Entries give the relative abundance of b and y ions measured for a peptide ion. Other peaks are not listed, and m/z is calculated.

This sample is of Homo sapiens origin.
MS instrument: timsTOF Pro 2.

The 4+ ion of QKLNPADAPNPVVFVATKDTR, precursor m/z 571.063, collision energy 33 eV
391.194(999) [y3]
276.167(936) [y2]
525.272(936) [b10 2+]
518.793(888) [y9 2+]
746.401(729) [b14 2+]
1232.700(729) [y11]
519.289(714) [y4]
616.854(714) [y11 2+]
790.442(650) [y7]
1049.537(650) [b10]
1036.579(634) [y9]
620.336(587) [y5]
691.373(491) [y6]
469.259(412) [y8 2+]
937.510(396) [y8]
1135.647(349) [y10]

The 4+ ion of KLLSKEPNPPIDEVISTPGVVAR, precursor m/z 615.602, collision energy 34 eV
299.687(999) [y6 2+]
598.367(999) [y6]
501.314(872) [y5]
786.447(824) [y8]
504.298(777) [b9 2+]
609.366(761) [b11 2+]
731.401(682) [b13 2+]
666.880(602) [b12 2+]
355.270(444) [b3]
899.531(365) [y9]
345.224(206) [y3]
442.302(159) [b4]

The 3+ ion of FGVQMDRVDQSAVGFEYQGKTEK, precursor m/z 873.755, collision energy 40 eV
593.791(999) [y10 2+]
843.902(904) [y15 2+]
667.812(716) [b12 2+]
853.441(621) [y7]
1186.574(567) [y10]
1129.552(554) [y9]
1285.642(500) [y11]
1433.684(459) [b13]
632.293(432) [b11 2+]
982.484(324) [y8]
377.203(135) [y3]

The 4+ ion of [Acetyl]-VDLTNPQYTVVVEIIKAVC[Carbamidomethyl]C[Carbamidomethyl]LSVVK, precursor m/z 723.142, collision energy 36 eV
858.991(999) [y15 2+]
518.270(698) [y9 2+]
585.288(507) [b5]
695.401(485) [y12 2+]
545.366(338) [y5]
257.113(316) [b2]
908.525(316) [y16 2+]
959.049(301) [y17 2+]
1173.579(294) [b10]
582.317(73) [y10 2+]
973.463(73) [b8]

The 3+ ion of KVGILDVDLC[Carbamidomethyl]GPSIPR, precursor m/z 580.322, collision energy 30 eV
272.172(999) [y2]
285.174(944) [y5 2+]
626.362(944) [y6]
725.456(636) [b7]
786.393(590) [y7]
569.341(527) [y5]
1014.504(463) [y9]
472.288(436) [y4]
953.567(418) [b9]
1113.597(354) [b10]
1170.619(354) [b11]
840.483(327) [b8]
385.256(291) [y3]
626.387(254) [b6]
511.360(100) [b5]
899.477(91) [y8]
1228.599(91) [y11]

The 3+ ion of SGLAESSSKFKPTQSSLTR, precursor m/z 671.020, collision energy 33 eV
258.145(999) [b3]
841.939(951) [y15 2+]
610.320(856) [b12 2+]
582.822(682) [y10 2+]
691.373(444) [y6]
847.416(412) [b9]
877.458(396) [y16 2+]
733.902(380) [y13 2+]
889.474(317) [y8]
458.225(206) [b5]
777.418(190) [y14 2+]
445.241(174) [y8 2+]
476.283(159) [y4]

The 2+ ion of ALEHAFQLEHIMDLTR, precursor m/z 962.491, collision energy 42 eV
748.402(999) [y6]
1039.521(899) [b9]
504.278(733) [y4]
635.318(682) [y5]
522.267(583) [b5]
389.251(533) [y3]
885.461(450) [y7]
1648.815(450) [b14]
797.394(416) [b7]
1176.580(383) [b10]
451.230(350) [b4]
1610.811(333) [y13]
1402.715(216) [y11]
1289.664(200) [b11]
1255.646(183) [y10]

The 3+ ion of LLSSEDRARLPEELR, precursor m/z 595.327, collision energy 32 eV
492.285(999) [y8 2+]
322.174(867) [y5 2+]
779.403(831) [y13 2+]
571.320(770) [b10 2+]
692.371(674) [y11 2+]
514.778(650) [b9 2+]
570.336(650) [y9 2+]
619.846(638) [b11 2+]
288.203(614) [y2]
684.367(602) [b12 2+]
748.889(493) [b13 2+]
645.309(349) [b6]
805.431(313) [b14 2+]
417.246(289) [y3]
735.887(277) [y12 2+]
643.341(265) [y5]
627.849(253) [y10 2+]
983.563(144) [y8]
756.425(120) [y6]